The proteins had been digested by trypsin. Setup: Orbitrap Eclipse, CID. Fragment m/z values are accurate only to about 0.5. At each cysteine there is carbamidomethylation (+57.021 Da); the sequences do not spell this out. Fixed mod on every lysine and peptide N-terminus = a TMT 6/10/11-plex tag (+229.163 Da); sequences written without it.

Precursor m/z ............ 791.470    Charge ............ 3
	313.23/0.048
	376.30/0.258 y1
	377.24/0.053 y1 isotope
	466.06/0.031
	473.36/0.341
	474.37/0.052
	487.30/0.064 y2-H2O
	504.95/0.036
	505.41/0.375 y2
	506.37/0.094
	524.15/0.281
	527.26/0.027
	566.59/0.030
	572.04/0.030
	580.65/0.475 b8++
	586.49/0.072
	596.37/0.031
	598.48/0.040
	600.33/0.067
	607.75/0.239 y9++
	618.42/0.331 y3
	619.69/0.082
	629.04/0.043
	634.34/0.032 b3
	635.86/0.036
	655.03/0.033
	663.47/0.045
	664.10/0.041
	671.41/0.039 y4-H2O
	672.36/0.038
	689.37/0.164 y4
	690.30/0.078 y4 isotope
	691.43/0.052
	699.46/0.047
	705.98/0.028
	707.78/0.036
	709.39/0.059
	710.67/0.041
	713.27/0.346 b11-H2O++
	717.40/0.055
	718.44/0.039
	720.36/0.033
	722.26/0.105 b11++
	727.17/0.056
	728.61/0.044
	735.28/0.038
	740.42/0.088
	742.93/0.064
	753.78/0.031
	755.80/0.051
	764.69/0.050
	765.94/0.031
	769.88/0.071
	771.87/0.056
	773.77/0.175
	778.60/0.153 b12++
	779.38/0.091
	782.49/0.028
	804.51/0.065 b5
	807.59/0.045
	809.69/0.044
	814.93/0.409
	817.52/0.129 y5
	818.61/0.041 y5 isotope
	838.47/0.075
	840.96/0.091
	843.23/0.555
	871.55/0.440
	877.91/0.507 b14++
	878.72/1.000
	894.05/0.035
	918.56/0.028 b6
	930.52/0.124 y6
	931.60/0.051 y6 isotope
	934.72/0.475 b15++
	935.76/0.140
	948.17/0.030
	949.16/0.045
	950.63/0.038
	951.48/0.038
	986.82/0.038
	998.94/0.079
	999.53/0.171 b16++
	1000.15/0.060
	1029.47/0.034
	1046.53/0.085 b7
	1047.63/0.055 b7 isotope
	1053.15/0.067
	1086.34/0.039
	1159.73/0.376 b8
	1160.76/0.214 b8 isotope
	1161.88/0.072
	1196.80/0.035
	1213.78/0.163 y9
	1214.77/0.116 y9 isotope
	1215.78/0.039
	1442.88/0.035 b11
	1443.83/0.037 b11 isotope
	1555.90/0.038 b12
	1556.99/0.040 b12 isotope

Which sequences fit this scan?
LYQGINQLPSVIQALEK (99%)

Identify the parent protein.
DNA mismatch repair protein Msh2 (Msh2, P43247), residues 407 to 423.